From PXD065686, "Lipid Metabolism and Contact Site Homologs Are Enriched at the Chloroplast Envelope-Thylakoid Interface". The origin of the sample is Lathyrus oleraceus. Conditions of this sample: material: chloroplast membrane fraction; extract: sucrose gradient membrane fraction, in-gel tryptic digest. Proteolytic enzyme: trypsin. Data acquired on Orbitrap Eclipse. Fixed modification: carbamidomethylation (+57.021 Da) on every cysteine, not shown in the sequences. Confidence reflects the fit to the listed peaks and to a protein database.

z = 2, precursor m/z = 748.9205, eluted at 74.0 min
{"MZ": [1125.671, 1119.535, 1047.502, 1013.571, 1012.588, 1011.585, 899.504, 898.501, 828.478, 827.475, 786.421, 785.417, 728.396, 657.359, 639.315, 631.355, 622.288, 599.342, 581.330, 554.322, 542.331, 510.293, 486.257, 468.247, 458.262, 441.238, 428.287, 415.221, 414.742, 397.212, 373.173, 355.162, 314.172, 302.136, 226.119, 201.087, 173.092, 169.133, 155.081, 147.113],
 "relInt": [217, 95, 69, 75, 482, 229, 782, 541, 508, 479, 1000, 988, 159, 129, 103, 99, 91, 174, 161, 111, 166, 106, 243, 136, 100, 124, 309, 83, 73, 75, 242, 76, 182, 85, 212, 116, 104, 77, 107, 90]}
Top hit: ATAELLLGADNPAIK (confident, 99%)
Modified residues: none | Precursor error: +1.2 ppm | Intensity explained: 64% | Observed mass: 1495.826 Da | Order not fixed by the main ion series: A1-T2, A3-E4, P12-I14
Assignments: 147.113 y1, 155.081 b2-H2O, 173.092 b2, 201.087 internal-AE, 226.119 b3-H2O, 302.136 internal-TAE, 314.172 internal-AEL, 355.162 b4-H2O, 373.173 b4, 415.221 internal-TAEL, 428.287 y4, 441.238 y9-NH3^2, 458.262 a5, 468.247 b5-H2O, 486.257 b5, 542.331 y5, 554.322 y11-NH3^2, 581.330 b6-H2O, 599.342 b6, 657.359 y6, 728.396 y7, 785.417 y8, 786.421 y8 M+1, 898.501 y9, 1011.585 y10